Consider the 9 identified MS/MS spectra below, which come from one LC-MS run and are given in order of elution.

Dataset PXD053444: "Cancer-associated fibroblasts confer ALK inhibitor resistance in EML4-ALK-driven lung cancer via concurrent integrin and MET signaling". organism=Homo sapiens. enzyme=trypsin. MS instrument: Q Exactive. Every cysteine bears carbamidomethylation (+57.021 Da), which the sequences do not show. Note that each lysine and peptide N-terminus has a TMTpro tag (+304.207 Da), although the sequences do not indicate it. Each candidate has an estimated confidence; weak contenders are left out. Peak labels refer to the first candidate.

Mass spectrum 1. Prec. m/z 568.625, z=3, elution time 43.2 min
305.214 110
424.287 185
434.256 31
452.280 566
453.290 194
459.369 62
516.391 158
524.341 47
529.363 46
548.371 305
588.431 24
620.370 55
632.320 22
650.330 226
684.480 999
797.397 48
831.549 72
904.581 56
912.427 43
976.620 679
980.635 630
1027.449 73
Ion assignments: 305.214 (cleaved tag); 434.256 (b1); 548.371 (y2); 632.320 (b3-H2O); 650.330 (b3); 797.397 (b4); 912.427 (b5); 1027.449 (b6)
Top hit: ESEFDDEPK, secure, 99%
Formula: C62[13C]14H116N12[15N]4O27; Bonds covered: 6 of 8

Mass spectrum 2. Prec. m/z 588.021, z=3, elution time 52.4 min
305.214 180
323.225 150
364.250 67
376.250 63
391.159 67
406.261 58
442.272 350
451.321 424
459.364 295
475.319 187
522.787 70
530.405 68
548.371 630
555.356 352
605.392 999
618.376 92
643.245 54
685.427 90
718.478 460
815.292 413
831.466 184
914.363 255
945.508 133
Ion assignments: 305.214 (cleaved tag); 391.159 (internal FEN); 442.272 (b1); 451.321 (y1); 522.787 (b6²⁺); 548.371 (y2); 555.356 (b2); 605.392 (y3); 718.478 (y4); 831.466 (b4); 945.508 (b5)
Top hit: HIFENVIGPK, secure, 99%
Formula: C70[13C]14H134N16[15N]4O20; Bonds covered: 8 of 9

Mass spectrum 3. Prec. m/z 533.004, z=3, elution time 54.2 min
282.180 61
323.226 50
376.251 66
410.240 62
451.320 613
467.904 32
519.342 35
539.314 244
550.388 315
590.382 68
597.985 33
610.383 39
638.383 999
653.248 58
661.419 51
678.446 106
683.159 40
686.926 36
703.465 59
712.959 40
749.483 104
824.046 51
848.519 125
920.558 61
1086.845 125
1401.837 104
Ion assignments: 282.180 (internal PIA); 376.251 (b1); 410.240 (internal PIAQ); 451.320 (y1); 539.314 (b2); 550.388 (y2); 610.383 (a3); 638.383 (b3); 661.419 (y3-NH3); 678.446 (y3); 749.483 (y4); 848.519 (b5)
Top hit: AYVPIAQVK, secure, 99%
Formula: C63[13C]14H127N13[15N]4O18; Bonds covered: 7 of 8

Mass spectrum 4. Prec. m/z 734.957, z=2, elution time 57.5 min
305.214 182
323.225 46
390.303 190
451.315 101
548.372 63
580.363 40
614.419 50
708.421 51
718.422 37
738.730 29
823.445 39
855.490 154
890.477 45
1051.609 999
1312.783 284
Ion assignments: 305.214 (cleaved tag); 390.303 (a1); 451.315 (y1); 580.363 (y2); 614.419 (b3); 708.421 (y3); 855.490 (y4); 1051.609 (y6)
Top hit: IPVFQEK, secure, 99%
Formula: C57[13C]14H115N11[15N]4O17; Bonds covered: 5 of 6

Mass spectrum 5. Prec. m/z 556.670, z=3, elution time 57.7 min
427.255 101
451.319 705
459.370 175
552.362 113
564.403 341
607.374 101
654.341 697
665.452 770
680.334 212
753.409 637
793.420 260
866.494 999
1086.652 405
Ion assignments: 451.319 (y1); 564.403 (y2); 654.341 (b3); 665.452 (y3); 753.409 (b4); 866.494 (b5)
Top hit: FSDVLHTIK, secure, 99%
Formula: C65[13C]14H128N14[15N]4O20; Bonds covered: 6 of 8

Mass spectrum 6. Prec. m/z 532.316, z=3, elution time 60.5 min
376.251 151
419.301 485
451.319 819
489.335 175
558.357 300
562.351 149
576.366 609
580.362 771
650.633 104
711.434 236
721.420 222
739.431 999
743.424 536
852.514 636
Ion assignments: 376.251 (b1); 451.319 (y1); 489.335 (b2); 558.357 (b3-H2O); 562.351 (y2-H2O); 576.366 (b3); 580.362 (y2); 711.434 (a4); 721.420 (b4-H2O); 739.431 (b4); 743.424 (y3); 852.514 (b5)
Top hit: ALSYLYEK, secure, 99%
Formula: C63[13C]14H121N11[15N]4O20; Bonds covered: 7 of 7

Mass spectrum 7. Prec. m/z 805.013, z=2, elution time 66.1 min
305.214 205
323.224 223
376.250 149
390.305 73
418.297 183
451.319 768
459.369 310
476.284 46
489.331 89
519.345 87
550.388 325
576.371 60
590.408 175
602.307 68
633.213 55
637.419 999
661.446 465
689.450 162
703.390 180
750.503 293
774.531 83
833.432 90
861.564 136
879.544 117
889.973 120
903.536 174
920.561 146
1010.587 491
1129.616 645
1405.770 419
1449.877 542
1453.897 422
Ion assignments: 305.214 (cleaved tag); 390.305 (a1); 418.297 (b1); 451.319 (y1); 519.345 (b2); 550.388 (y2); 576.371 (b3); 689.450 (b4); 903.536 (y5-NH3)
Top hit: LTGILQEVK, secure, 99%
Formula: C61[13C]14H131N13[15N]4O20; Bonds covered: 6 of 8

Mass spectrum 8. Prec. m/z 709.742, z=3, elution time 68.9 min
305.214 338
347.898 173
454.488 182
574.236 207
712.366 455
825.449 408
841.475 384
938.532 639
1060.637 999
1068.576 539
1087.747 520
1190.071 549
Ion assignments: 305.214 (cleaved tag); 712.366 (b3); 825.449 (b4); 938.532 (b5); 1060.637 (y6)
Top hit: FMELLEPLNERK, probable, 90%
Formula: C84[13C]14H161N19[15N]4O26S; Bonds covered: 4 of 11

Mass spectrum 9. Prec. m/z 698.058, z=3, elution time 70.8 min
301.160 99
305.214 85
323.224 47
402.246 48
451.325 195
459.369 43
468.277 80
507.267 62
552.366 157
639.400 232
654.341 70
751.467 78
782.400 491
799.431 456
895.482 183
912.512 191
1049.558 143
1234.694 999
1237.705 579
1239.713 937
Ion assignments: 305.214 (cleaved tag); 451.325 (y1); 507.267 (b2); 552.366 (y2); 639.400 (y3); 654.341 (b3); 782.400 (b4); 799.431 (y4); 895.482 (b5); 912.512 (y5); 1049.558 (b7-H2O)
Top hit: DSFQIATLICSTK, secure, 99%
Formula: C80[13C]14H156N18[15N]4O28S; Bonds covered: 9 of 12